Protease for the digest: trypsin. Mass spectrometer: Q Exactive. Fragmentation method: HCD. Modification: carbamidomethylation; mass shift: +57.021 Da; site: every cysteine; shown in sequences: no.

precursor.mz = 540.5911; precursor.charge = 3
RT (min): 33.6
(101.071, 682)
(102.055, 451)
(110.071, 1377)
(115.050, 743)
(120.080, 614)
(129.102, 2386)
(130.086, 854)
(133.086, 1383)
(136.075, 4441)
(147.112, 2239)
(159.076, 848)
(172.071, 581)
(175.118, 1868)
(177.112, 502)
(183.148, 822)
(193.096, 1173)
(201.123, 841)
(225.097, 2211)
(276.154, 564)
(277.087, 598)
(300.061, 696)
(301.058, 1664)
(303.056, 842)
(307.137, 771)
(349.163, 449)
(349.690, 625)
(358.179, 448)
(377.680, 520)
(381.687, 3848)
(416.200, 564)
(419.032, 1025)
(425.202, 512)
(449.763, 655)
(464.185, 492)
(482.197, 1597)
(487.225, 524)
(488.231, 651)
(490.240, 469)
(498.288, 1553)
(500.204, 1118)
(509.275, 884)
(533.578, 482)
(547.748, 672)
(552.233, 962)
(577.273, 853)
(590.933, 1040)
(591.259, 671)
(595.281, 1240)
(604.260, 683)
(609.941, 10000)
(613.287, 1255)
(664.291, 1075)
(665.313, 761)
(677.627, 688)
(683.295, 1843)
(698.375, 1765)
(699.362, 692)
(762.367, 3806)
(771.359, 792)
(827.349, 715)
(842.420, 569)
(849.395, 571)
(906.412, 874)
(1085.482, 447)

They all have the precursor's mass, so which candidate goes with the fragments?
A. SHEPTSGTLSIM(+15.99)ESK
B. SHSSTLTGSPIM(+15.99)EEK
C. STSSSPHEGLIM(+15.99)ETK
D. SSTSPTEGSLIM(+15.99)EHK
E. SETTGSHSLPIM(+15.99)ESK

B, i.e. SHSSTLTGSPIM(+15.99)EEK. How many b and y ions does each candidate match? 3 for A, 13 for B, 1 for C, 1 for D and 1 for E.

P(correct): 0.99
Peak labels: 102.055 = imm E; 110.071 = imm H; 129.102 = y1-H2O; 130.086 = y1-NH3; 147.112 = y1; 225.097 = b2; 276.154 = y2; 349.690 = y6-CH4SO^2; 358.179 = int. PIM(+15.99); 381.687 = y6^2; 416.200 = y7-H2O^2; 425.202 = y7^2; 482.197 = b5-H2O; 488.231 = y4-CH4SO; 500.204 = b5; 552.233 = y4; 595.281 = b6-H2O; 613.287 = b6; 665.313 = y5; 762.367 = y6; 771.359 = b8; 842.420 = y8-CH4SO; 849.395 = y7; 906.412 = y8